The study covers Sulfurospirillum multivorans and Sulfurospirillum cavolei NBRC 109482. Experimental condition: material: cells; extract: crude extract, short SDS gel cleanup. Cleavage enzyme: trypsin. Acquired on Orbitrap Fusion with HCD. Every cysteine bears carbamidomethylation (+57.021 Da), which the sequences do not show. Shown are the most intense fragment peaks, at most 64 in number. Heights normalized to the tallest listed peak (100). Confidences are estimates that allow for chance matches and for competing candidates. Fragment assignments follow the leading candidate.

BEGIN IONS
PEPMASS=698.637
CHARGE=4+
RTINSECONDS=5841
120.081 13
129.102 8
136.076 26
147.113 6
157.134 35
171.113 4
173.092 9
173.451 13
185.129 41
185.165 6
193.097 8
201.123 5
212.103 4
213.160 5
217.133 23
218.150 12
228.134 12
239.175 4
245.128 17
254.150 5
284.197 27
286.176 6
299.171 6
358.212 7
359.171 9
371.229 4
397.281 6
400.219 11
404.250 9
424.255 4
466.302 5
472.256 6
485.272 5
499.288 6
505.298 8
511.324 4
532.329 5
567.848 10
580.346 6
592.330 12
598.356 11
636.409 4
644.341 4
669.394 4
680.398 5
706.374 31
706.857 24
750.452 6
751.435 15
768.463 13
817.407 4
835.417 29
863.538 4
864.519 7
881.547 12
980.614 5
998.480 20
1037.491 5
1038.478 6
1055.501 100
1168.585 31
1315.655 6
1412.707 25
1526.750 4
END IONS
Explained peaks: 1055.50 y10 | 185.13 b2 | 157.13 a2 | 706.37 y7 | 1168.59 y11 | 835.42 y8 | 284.20 b3 | 136.08 immonium Y | 1412.71 y13 | 706.86 y13++ | 217.13 internal PF-CO | 998.48 y9 | 245.13 internal PF | 751.44 b8-NH3 | 768.46 b8 | 120.08 immonium F | 592.33 y6 | 228.13 internal LN | 881.55 b9 | 218.15 y2 | 400.22 internal TALN | 598.36 b6 | 173.09 internal TA | 404.25 y4 | 359.17 internal NPF | 129.10 y1-H2O | 505.30 y5 | 358.21 internal PFI | 864.52 b9-NH3 | 397.28 b4 | 472.26 internal LNPF | 286.18 internal TAL | 1315.66 y12 | 1038.48 y10-NH3 | 147.11 y1 | 580.35 b6-H2O | 299.17 internal ALN | 750.45 b8-H2O | 185.17 internal LV-CO | 1037.49 y10-H2O | 980.61 b10 | 213.16 internal LV | 201.12 y2-NH3 | 511.32 b5 | 371.23 internal SIGL | 863.54 b9-H2O | 1526.75 y14 | 817.41 y8-H2O | 171.11 internal IG | 212.10 internal NP
Candidate: ALVLNSIGLVTALNPFIGYENSTSVAK
Estimated probability: 99%
Modified residues: none | Formula: C127H207N31O39 | Monoisotopic mass: 2790.5167 Da | Matched intensity: 90% | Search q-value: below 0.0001 | Protein match: Aspartate ammonia-lyase (aspA2, A0AA86E0R0) | Location: 400-426